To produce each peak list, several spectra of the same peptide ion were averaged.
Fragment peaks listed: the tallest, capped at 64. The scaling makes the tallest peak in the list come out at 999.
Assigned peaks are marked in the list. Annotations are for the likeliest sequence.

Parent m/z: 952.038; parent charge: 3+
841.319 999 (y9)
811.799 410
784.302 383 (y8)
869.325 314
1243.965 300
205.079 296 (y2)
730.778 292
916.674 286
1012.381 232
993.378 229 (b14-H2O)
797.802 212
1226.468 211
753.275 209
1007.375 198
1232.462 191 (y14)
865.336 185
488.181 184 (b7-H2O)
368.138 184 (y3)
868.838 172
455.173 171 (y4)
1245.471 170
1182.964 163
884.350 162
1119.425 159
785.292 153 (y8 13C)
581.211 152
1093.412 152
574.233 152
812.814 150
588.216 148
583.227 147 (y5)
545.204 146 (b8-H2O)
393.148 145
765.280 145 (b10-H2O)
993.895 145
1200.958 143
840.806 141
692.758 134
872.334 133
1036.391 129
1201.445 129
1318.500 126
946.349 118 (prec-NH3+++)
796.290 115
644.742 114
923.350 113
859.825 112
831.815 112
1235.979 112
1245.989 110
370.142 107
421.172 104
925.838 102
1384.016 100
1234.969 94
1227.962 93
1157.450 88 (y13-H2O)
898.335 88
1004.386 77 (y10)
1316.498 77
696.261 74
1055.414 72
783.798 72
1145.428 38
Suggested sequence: GGGGYGGGGYGGGGYGGGGGYGGGGYGGGSQSYDA (0.60)

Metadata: The sample material stems from Zea mays. Fragmentation mode: CID.